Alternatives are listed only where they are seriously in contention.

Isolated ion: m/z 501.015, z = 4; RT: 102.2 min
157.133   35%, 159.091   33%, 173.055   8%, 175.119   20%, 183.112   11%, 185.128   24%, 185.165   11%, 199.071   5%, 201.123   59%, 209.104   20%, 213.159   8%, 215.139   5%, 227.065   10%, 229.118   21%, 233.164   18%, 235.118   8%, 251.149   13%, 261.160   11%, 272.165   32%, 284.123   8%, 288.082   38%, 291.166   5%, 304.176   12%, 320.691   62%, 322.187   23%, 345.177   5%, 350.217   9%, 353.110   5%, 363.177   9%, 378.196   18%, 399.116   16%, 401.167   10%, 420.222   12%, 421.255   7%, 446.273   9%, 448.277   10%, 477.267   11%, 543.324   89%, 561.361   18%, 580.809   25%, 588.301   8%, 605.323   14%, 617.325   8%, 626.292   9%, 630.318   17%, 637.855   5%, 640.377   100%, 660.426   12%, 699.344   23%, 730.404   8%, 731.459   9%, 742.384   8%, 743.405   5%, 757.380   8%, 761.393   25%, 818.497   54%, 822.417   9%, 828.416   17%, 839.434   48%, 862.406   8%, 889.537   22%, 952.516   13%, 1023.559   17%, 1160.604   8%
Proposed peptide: VEDGDIVIHALPHQVSGSK, near certain
PTMs: none; Cleavages seen: 11 of 18; Species: Pseudomonas aeruginosa; Stretches of unproven order: V1-E2, D3-G4, D5-I8, G17-K19
Labelled peaks: 201.123 a2, 839.434 y8, 288.082 internal DGD, 580.809 y11^2, 322.187 internal IHA, 229.118 b2, 378.196 y4, 1023.559 y10, 605.323 y6, 952.516 y9, 420.222 y8^2, 477.267 y5, 401.167 b4, 822.417 y8-17, 363.177 y7-17^2, 350.217 internal VIH, 742.384 y7, 588.301 y6-17, 1160.604 y11, 421.255 internal VIHA, 291.166 y3
Probably mixed in: LASAVLSTLK/2 at m/z 501.81, with 185.128 b2, 448.277 y4, 561.361 y5, 660.426 y6, 818.497 y8, 889.537 y9

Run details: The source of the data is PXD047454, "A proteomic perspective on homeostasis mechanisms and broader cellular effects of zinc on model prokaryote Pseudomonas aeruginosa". The biological source of the sample is Pseudomonas aeruginosa PAO1. Sample conditions: material: cells; medium: M9 minimal medium; time: 16 h (mid-log phase). Enzymatic digestion was performed using trypsin. MS used: Q Exactive.